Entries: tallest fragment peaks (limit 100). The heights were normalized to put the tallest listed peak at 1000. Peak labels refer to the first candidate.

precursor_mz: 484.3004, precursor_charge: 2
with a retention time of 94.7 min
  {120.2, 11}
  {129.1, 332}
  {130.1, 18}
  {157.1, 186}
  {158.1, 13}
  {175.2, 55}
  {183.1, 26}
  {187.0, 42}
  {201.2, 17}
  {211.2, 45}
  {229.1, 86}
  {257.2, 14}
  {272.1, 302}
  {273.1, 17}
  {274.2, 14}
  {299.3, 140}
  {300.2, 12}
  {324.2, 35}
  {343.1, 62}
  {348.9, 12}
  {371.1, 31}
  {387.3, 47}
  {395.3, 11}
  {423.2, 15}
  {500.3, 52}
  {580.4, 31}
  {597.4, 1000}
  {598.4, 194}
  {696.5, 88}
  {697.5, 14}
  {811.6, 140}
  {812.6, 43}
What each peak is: 157.1 a2 or y1-H2O; 175.2 y1; 272.1 y2; 371.1 y3; 580.4 b6-NH3; 597.4 b6; 598.4 b6 M+1; 696.5 b7; 697.5 b7 M+1
Top hit: ALLAIDVPR
Certainty: 45%

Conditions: Sample from Methylorubrum extorquens PA1. Sample conditions: strain: PA1; material: bacterial cells. Enzyme: trypsin. The instrument in this experiment was Orbitrap Fusion; ions were fragmented by HCD. Expect fragment mass errors of up to 0.5 m/z.